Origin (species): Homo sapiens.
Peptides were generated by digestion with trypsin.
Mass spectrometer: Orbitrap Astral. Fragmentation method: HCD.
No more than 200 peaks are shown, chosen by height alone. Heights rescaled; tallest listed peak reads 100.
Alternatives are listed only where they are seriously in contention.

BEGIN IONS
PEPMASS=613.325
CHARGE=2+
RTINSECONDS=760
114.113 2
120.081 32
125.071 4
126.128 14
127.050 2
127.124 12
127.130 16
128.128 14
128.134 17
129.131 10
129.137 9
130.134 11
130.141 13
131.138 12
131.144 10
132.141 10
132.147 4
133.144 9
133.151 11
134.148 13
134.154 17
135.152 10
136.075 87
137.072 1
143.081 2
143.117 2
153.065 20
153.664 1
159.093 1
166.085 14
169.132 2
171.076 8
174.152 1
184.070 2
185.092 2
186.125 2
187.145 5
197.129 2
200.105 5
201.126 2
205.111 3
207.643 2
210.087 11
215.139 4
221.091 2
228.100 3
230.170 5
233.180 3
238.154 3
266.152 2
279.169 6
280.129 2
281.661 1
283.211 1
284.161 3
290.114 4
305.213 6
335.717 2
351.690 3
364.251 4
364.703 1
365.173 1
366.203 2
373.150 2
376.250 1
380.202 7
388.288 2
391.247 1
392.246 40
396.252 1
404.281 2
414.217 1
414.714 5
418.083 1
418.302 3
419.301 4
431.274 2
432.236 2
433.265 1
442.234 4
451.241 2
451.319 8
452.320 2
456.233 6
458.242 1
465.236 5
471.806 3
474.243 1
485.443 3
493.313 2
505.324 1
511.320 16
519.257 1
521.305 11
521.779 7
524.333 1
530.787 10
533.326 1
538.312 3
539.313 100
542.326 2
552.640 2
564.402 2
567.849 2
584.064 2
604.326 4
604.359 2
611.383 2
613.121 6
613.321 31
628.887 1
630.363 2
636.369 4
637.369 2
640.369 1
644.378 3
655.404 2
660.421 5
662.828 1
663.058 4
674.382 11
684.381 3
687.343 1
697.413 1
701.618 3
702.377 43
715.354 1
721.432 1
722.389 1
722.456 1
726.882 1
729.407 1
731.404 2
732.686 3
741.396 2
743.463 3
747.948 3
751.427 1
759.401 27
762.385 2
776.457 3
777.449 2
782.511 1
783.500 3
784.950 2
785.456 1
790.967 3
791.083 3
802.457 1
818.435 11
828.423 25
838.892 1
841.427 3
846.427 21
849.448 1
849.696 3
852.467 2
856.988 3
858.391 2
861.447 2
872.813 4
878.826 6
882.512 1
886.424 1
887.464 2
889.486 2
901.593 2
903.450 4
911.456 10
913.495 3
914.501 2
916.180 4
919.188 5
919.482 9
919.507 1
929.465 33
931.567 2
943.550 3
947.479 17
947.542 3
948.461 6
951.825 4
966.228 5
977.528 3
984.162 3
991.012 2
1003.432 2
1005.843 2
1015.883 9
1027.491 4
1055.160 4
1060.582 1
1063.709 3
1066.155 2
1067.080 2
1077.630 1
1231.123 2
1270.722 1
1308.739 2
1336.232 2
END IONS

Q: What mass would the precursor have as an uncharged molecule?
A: M = (m/z − 1.00728) × 2 = 1224.635 Da.

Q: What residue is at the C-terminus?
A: That is phenylalanine (F).

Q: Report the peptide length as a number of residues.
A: Number of residues: 8.

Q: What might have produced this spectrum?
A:
- [TMTpro]-SFYGSTLF, very high

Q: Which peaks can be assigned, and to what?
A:
166.09 → y1 +F
279.17 → y2 +L
687.34 → y6
392.25 → b1 +[TMTpro]-S
539.31 → b2 +F
702.38 → b3 +Y
759.40 → b4 +G
846.43 → b5 +S
947.48 → b6 +T
521.31 → b2-H2O
741.40 → b4-H2O
828.42 → b5-H2O
929.47 → b6-H2O
364.25 → a1
511.32 → a2
674.38 → a3
731.40 → a4
818.44 → a5
919.48 → a6
604.33 → precursor-H2O(2+)
613.32 → precursor(2+)
187.15 → int. TL-CO
197.13 → int. TL-H2O
215.14 → int. TL
221.09 → int. YG
120.08 → imm(F)
136.08 → imm(Y)
305.21 → whole tag
126.13 → reporter ion
127.12 → reporter ion
127.13 → reporter ion
128.13 → reporter ion
128.13 → reporter ion
129.13 → reporter ion
129.14 → reporter ion
130.13 → reporter ion
130.14 → reporter ion
131.14 → reporter ion
131.14 → reporter ion
132.14 → reporter ion
132.15 → reporter ion
133.14 → reporter ion
133.15 → reporter ion
134.15 → reporter ion
134.15 → reporter ion
135.15 → reporter ion

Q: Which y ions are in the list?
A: y1, y2 and y6.

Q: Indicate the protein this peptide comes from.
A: Fatty acid synthase (FASN, P49327), residues 1394 to 1401.

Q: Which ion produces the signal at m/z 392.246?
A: At m/z 392.246: b1, corresponding to the first residue (S), charge 1+.

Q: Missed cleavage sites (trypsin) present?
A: Zero.